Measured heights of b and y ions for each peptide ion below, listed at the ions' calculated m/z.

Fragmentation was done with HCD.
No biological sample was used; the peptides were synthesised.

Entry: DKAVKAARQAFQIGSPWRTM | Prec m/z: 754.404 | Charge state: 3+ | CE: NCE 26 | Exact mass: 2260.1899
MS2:
mz 924.489 intensity 100 "y(16)^2"; mz 860.441 intensity 67 "y(15)^2"; mz 657.867 intensity 66 "b(12)^2"; mz 974.023 intensity 63 "y(17)^2"; mz 714.410 intensity 60 "b(13)^2"; mz 1009.541 intensity 58 "y(18)^2"; mz 834.393 intensity 55 "y(7)"; mz 690.339 intensity 30 "y(5)"
mz 414.235 intensity 28 "b(4)"; mz 947.477 intensity 26 "y(8)"; mz 786.436 intensity 26 "b(15)^2"; mz 244.129 intensity 22 "b(2)"; mz 593.838 intensity 22 "b(11)^2"; mz 742.920 intensity 19 "b(14)^2"; mz 824.922 intensity 16 "y(14)^2"; mz 520.304 intensity 15 "b(10)^2"
mz 315.166 intensity 14 "b(3)"; mz 542.330 intensity 12 "b(5)"; mz 777.371 intensity 11 "y(6)"; mz 150.058 intensity 9 "y(1)"; mz 538.271 intensity 9 "y(9)^2"; mz 789.404 intensity 8 "y(13)^2"
END

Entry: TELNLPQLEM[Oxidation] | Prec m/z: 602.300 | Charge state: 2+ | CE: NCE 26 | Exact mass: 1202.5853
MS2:
mz 633.291 intensity 100 "y(5)"; mz 166.053 intensity 69 "y(1)"; mz 571.309 intensity 31 "b(5)"; mz 1038.547 intensity 27 "b(9)"; mz 458.225 intensity 17 "b(4)"; mz 231.098 intensity 16 "b(2)"; mz 295.096 intensity 12 "y(2)"; mz 408.180 intensity 9 "y(3)"
mz 796.420 intensity 8 "b(7)"; mz 909.504 intensity 6 "b(8)"; mz 344.182 intensity 6 "b(3)"; mz 746.375 intensity 5 "y(6)"; mz 860.418 intensity 3 "y(7)"
END

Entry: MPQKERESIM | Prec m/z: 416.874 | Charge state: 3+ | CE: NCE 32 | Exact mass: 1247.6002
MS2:
mz 150.058 intensity 100 "y(1)"; mz 892.456 intensity 39 "y(7)"; mz 493.740 intensity 22 "b(8)^2"; mz 559.287 intensity 17 "y(9)^2"; mz 1020.514 intensity 15 "y(8)"; mz 485.254 intensity 11 "b(4)"; mz 764.361 intensity 11 "y(6)"; mz 550.282 intensity 8 "b(9)^2"
mz 986.472 intensity 7 "b(8)"; mz 450.224 intensity 7 "b(7)^2"; mz 229.101 intensity 6 "b(2)"; mz 635.318 intensity 6 "y(5)"; mz 263.142 intensity 4 "y(2)"; mz 510.761 intensity 3 "y(8)^2"
END

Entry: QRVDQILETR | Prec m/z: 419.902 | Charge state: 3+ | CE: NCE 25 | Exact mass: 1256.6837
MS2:
mz 518.293 intensity 100 "y(4)"; mz 627.321 intensity 76 "b(5)"; mz 405.209 intensity 54 "y(3)"; mz 276.167 intensity 27 "y(2)"; mz 740.405 intensity 25 "b(6)"; mz 499.262 intensity 21 "b(4)"; mz 631.377 intensity 16 "y(5)"; mz 314.164 intensity 15 "b(5)^2"
mz 259.650 intensity 10 "y(4)^2"; mz 175.119 intensity 4 "y(1)"; mz 370.706 intensity 3 "b(6)^2"; mz 285.167 intensity 2 "b(2)"; mz 316.192 intensity 2 "y(5)^2"; mz 250.135 intensity 2 "b(4)^2"; mz 384.235 intensity 1 "b(3)"; mz 759.436 intensity 1 "y(6)"
mz 565.320 intensity 1 "y(9)^2"; mz 853.489 intensity 1 "b(7)"; mz 874.463 intensity 1 "y(7)"; mz 427.248 intensity 1 "b(7)^2"; mz 143.087 intensity 1 "b(2)^2"
END

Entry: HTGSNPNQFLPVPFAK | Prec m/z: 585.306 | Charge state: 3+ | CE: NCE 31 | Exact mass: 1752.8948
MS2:
mz 462.271 intensity 100 "y(4)"; mz 658.392 intensity 84 "y(6)"; mz 497.210 intensity 61 "b(5)"; mz 418.686 intensity 27 "b(8)^2"; mz 836.365 intensity 25 "b(8)"; mz 771.476 intensity 23 "y(7)"; mz 918.545 intensity 18 "y(8)"; mz 983.433 intensity 17 "b(9)"
mz 354.657 intensity 16 "b(7)^2"; mz 708.306 intensity 11 "b(7)"; mz 329.700 intensity 9 "y(6)^2"; mz 492.220 intensity 9 "b(9)^2"; mz 218.150 intensity 8 "y(2)"; mz 239.114 intensity 8 "b(2)"; mz 561.340 intensity 4 "y(5)"; mz 1046.603 intensity 4 "y(9)"
mz 1096.517 intensity 3 "b(10)"; mz 297.635 intensity 3 "b(6)^2"; mz 365.218 intensity 3 "y(3)"; mz 383.167 intensity 3 "b(4)"; mz 386.242 intensity 3 "y(7)^2"; mz 147.113 intensity 2 "y(1)"
END

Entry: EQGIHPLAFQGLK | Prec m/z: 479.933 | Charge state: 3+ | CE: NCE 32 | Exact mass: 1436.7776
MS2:
mz 873.519 intensity 100 "y(8)"; mz 663.382 intensity 39 "y(6)"; mz 592.345 intensity 32 "y(5)"; mz 505.793 intensity 31 "y(9)^2"; mz 590.846 intensity 28 "y(11)^2"; mz 317.218 intensity 27 "y(3)"; mz 437.263 intensity 24 "y(8)^2"; mz 147.113 intensity 24 "y(1)"
mz 776.466 intensity 18 "y(7)"; mz 445.277 intensity 18 "y(4)"; mz 260.197 intensity 6 "y(2)"; mz 258.108 intensity 3 "b(2)"; mz 296.676 intensity 3 "y(5)^2"; mz 565.273 intensity 3 "b(5)"; mz 1010.578 intensity 2 "y(9)"; mz 846.447 intensity 1 "b(8)"
mz 993.515 intensity 1 "b(9)"; mz 654.875 intensity 1 "y(12)^2"
END

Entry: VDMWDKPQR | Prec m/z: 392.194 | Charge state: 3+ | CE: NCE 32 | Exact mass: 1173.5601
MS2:
mz 400.230 intensity 100 "y(3)"; mz 528.325 intensity 74 "y(4)"; mz 643.352 intensity 65 "y(5)"; mz 415.219 intensity 32 "y(6)^2"; mz 829.432 intensity 29 "y(6)"; mz 175.119 intensity 28 "y(1)"; mz 538.253 intensity 19 "y(8)^2"; mz 215.103 intensity 17 "b(2)"
mz 480.740 intensity 15 "y(7)^2"; mz 264.666 intensity 8 "y(4)^2"; mz 322.180 intensity 5 "y(5)^2"; mz 200.619 intensity 5 "y(3)^2"; mz 303.178 intensity 4 "y(2)"
END

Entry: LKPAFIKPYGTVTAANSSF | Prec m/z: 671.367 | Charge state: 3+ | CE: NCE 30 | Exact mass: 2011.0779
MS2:
mz 166.086 intensity 100 "y(1)"; mz 242.186 intensity 65 "b(2)"; mz 253.118 intensity 55 "y(2)"; mz 779.953 intensity 15 "b(15)^2"; mz 557.345 intensity 13 "b(5)"; mz 744.435 intensity 11 "b(14)^2"; mz 670.429 intensity 8 "b(6)"; mz 671.836 intensity 8 "y(13)^2"
mz 340.150 intensity 7 "y(3)"; mz 836.975 intensity 6 "b(16)^2"; mz 708.916 intensity 5 "b(13)^2"; mz 880.491 intensity 4 "b(17)^2"; mz 658.392 intensity 4 "b(12)^2"; mz 798.524 intensity 3 "b(7)"; mz 454.193 intensity 2 "y(4)"; mz 1315.777 intensity 2 "b(12)"
mz 608.858 intensity 2 "b(11)^2"; mz 924.007 intensity 2 "b(18)^2"; mz 525.230 intensity 1 "y(5)"; mz 410.276 intensity 1 "b(4)"; mz 1216.709 intensity 1 "b(11)"; mz 1416.825 intensity 1 "b(13)"; mz 339.239 intensity 1 "b(3)"
END

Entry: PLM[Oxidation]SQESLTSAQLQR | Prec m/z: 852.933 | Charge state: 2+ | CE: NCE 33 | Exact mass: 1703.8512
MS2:
mz 1003.553 intensity 100 "y(9)"; mz 211.144 intensity 86 "b(2)"; mz 803.437 intensity 78 "y(7)"; mz 1132.596 intensity 77 "y(10)"; mz 358.180 intensity 65 "b(3)"; mz 1347.686 intensity 61 "y(12)"; mz 175.119 intensity 54 "y(1)"; mz 702.389 intensity 39 "y(6)"
mz 916.521 intensity 38 "y(8)"; mz 1260.654 intensity 28 "y(11)"; mz 615.357 intensity 25 "y(5)"; mz 544.320 intensity 22 "y(4)"; mz 303.178 intensity 19 "y(2)"; mz 416.262 intensity 18 "y(3)"; mz 573.270 intensity 11 "b(5)"
END

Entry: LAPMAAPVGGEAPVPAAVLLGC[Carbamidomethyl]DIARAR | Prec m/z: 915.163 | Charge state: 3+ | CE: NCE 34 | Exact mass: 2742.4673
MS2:
mz 1095.097 intensity 100 "y(22)^2"; mz 997.036 intensity 26 "y(20)^2"; mz 839.975 intensity 17 "y(16)^2"; mz 1130.615 intensity 16 "y(23)^2"; mz 484.259 intensity 16 "b(5)"; mz 875.493 intensity 16 "y(17)^2"; mz 586.378 intensity 13 "y(5)"; mz 555.296 intensity 9 "b(6)"
mz 741.914 intensity 8 "y(14)^2"; mz 1046.570 intensity 8 "y(21)^2"; mz 1166.134 intensity 8 "y(24)^2"; mz 968.525 intensity 7 "y(19)^2"; mz 175.119 intensity 7 "y(1)"; mz 282.181 intensity 7 "b(3)"; mz 413.222 intensity 6 "b(4)"; mz 185.128 intensity 3 "b(2)"
mz 940.015 intensity 3 "y(18)^2"; mz 1482.821 intensity 3 "y(14)"; mz 293.693 intensity 2 "y(5)^2"; mz 1231.654 intensity 2 "y(25)^2"; mz 246.156 intensity 2 "y(2)"; mz 918.457 intensity 2 "y(8)"; mz 1280.180 intensity 1 "y(26)^2"; mz 1678.942 intensity 1 "y(16)"
mz 1144.625 intensity 1 "y(10)"; mz 473.294 intensity 1 "y(4)"; mz 1031.542 intensity 1 "y(9)"; mz 1314.731 intensity 1 "y(12)"; mz 701.405 intensity 1 "y(6)"; mz 652.349 intensity 1 "b(7)"; mz 1243.694 intensity 1 "y(11)"; mz 572.816 intensity 1 "y(10)^2"
mz 657.869 intensity 1 "y(12)^2"; mz 459.732 intensity 1 "y(8)^2"; mz 351.206 intensity 1 "y(6)^2"; mz 791.448 intensity 1 "y(15)^2"; mz 861.436 intensity 1 "y(7)"; mz 402.257 intensity 1 "y(3)"; mz 751.417 intensity 1 "b(8)"; mz 1065.540 intensity 1 "b(12)"
mz 516.274 intensity 1 "y(9)^2"
END

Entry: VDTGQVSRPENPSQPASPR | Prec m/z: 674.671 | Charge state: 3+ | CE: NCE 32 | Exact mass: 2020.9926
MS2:
mz 527.294 intensity 100 "y(5)"; mz 904.456 intensity 67 "y(17)^2"; mz 761.392 intensity 65 "y(14)^2"; mz 711.858 intensity 62 "y(13)^2"; mz 853.932 intensity 59 "y(16)^2"; mz 961.969 intensity 44 "y(18)^2"; mz 215.103 intensity 33 "b(2)"; mz 825.421 intensity 32 "y(15)^2"
mz 655.352 intensity 20 "y(6)"; mz 264.150 intensity 19 "y(5)^2"; mz 953.480 intensity 15 "y(9)"; mz 839.437 intensity 14 "y(8)"; mz 1183.570 intensity 12 "b(11)"; mz 420.222 intensity 10 "y(8)^2"; mz 668.342 intensity 10 "y(12)^2"; mz 742.384 intensity 10 "y(7)"
mz 316.150 intensity 8 "b(3)"; mz 501.230 intensity 6 "b(5)"; mz 843.432 intensity 6 "b(8)"; mz 272.172 intensity 6 "y(2)"; mz 1179.575 intensity 6 "y(11)"; mz 430.241 intensity 5 "y(4)"; mz 359.204 intensity 5 "y(3)"; mz 592.289 intensity 4 "b(11)^2"
mz 590.291 intensity 4 "y(11)^2"; mz 1069.527 intensity 4 "b(10)"; mz 373.172 intensity 3 "b(4)"; mz 1495.714 intensity 3 "b(14)"; mz 600.299 intensity 2 "b(6)"; mz 175.119 intensity 2 "y(1)"
END

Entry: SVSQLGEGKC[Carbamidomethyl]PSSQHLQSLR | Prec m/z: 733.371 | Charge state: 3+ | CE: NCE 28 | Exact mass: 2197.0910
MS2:
mz 842.415 intensity 100 "y(15)^2"; mz 898.957 intensity 46 "y(16)^2"; mz 1006.503 intensity 35 "y(18)^2"; mz 187.108 intensity 19 "b(2)"; mz 749.383 intensity 19 "y(13)^2"; mz 813.904 intensity 12 "y(14)^2"; mz 616.378 intensity 11 "y(5)"; mz 1152.612 intensity 9 "y(10)"
mz 402.198 intensity 9 "b(4)"; mz 503.294 intensity 9 "y(4)"; mz 572.277 intensity 9 "b(11)^2"; mz 753.437 intensity 8 "y(6)"; mz 1312.643 intensity 8 "y(11)"; mz 1143.546 intensity 8 "b(11)"; mz 701.346 intensity 7 "b(7)"; mz 576.810 intensity 7 "y(10)^2"
mz 515.282 intensity 6 "b(5)"; mz 375.235 intensity 6 "y(3)"; mz 962.987 intensity 6 "y(17)^2"; mz 175.119 intensity 4 "y(1)"
END

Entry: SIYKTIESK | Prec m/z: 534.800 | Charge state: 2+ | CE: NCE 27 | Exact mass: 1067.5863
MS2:
mz 868.477 intensity 100 "y(7)"; mz 434.742 intensity 78 "y(7)^2"; mz 234.145 intensity 62 "y(2)"; mz 577.319 intensity 37 "y(5)"; mz 705.414 intensity 33 "y(6)"; mz 201.123 intensity 32 "b(2)"; mz 835.456 intensity 28 "b(7)"; mz 706.413 intensity 13 "b(6)"
mz 147.113 intensity 10 "y(1)"; mz 491.284 intensity 8 "y(8)^2"; mz 364.187 intensity 7 "b(3)"; mz 476.271 intensity 6 "y(4)"; mz 363.187 intensity 6 "y(3)"; mz 922.488 intensity 4 "b(8)"; mz 593.329 intensity 4 "b(5)"; mz 492.282 intensity 3 "b(4)"
mz 353.211 intensity 2 "y(6)^2"; mz 353.710 intensity 1 "b(6)^2"
END

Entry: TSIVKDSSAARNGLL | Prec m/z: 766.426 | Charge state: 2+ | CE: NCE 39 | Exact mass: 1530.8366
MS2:
mz 1003.517 intensity 100 "y(10)"; mz 888.490 intensity 92 "y(9)"; mz 1131.612 intensity 76 "y(11)"; mz 189.087 intensity 52 "b(2)"; mz 1230.680 intensity 33 "y(12)"; mz 302.171 intensity 26 "b(3)"; mz 801.458 intensity 17 "y(8)"; mz 714.426 intensity 13 "y(7)"
mz 572.352 intensity 12 "y(5)"; mz 566.309 intensity 11 "y(11)^2"; mz 643.389 intensity 9 "y(6)"
END